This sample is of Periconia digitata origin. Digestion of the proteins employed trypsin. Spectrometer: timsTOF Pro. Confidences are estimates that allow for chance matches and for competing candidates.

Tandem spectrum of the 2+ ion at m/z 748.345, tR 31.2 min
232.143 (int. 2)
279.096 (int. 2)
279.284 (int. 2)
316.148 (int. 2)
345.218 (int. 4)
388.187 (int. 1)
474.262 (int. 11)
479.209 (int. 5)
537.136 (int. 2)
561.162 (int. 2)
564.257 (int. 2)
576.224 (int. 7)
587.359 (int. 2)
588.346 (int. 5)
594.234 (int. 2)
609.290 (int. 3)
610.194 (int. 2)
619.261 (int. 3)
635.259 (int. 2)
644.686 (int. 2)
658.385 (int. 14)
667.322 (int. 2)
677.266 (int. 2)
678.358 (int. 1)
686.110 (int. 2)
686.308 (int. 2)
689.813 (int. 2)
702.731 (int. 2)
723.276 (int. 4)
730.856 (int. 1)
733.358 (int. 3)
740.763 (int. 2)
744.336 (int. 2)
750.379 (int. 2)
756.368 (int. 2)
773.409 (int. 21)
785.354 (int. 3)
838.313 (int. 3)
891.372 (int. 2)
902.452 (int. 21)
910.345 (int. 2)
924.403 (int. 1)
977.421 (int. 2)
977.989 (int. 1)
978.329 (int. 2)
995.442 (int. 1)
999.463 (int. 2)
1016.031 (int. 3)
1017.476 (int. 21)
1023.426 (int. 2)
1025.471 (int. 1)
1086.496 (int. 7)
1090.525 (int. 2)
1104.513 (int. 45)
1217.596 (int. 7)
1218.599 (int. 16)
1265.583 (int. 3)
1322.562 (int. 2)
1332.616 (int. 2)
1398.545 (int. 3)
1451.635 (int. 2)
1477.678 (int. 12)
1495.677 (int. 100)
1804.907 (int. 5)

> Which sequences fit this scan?
YDLSDEDALELGR (confidence 0.99)

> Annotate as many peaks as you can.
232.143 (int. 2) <y2>
279.096 (int. 2) <b2>
279.284 (int. 2) <unassigned>
316.148 (int. 2) <internal DLS>
345.218 (int. 4) <y3>
388.187 (int. 1) <unassigned>
474.262 (int. 11) <y4>
479.209 (int. 5) <b4>
537.136 (int. 2) <unassigned>
561.162 (int. 2) <unassigned>
564.257 (int. 2) <unassigned>
576.224 (int. 7) <b5-H2O>
587.359 (int. 2) <unassigned>
588.346 (int. 5) <unassigned>
594.234 (int. 2) <b5>
609.290 (int. 3) <y11++>
610.194 (int. 2) <unassigned>
619.261 (int. 3) <unassigned>
635.259 (int. 2) <unassigned>
644.686 (int. 2) <unassigned>
658.385 (int. 14) <y6>
667.322 (int. 2) <unassigned>
677.266 (int. 2) <unassigned>
678.358 (int. 1) <unassigned>
686.110 (int. 2) <unassigned>
686.308 (int. 2) <unassigned>
689.813 (int. 2) <unassigned>
702.731 (int. 2) <unassigned>
723.276 (int. 4) <b6>
730.856 (int. 1) <unassigned>
733.358 (int. 3) <unassigned>
740.763 (int. 2) <unassigned>
744.336 (int. 2) <unassigned>
750.379 (int. 2) <unassigned>
756.368 (int. 2) <unassigned>
773.409 (int. 21) <y7>
785.354 (int. 3) <unassigned>
838.313 (int. 3) <b7>
891.372 (int. 2) <unassigned>
902.452 (int. 21) <y8>
910.345 (int. 2) <unassigned>
924.403 (int. 1) <unassigned>
977.421 (int. 2) <unassigned>
977.989 (int. 1) <unassigned>
978.329 (int. 2) <unassigned>
995.442 (int. 1) <unassigned>
999.463 (int. 2) <y9-H2O>
1016.031 (int. 3) <unassigned>
1017.476 (int. 21) <y9>
1023.426 (int. 2) <unassigned>
1025.471 (int. 1) <unassigned>
1086.496 (int. 7) <y10-H2O>
1090.525 (int. 2) <unassigned>
1104.513 (int. 45) <y10>
1217.596 (int. 7) <y11>
1218.599 (int. 16) <unassigned>
1265.583 (int. 3) <unassigned>
1322.562 (int. 2) <unassigned>
1332.616 (int. 2) <y12>
1398.545 (int. 3) <unassigned>
1451.635 (int. 2) <unassigned>
1477.678 (int. 12) <unassigned>
1495.677 (int. 100) <precursor>
1804.907 (int. 5) <unassigned>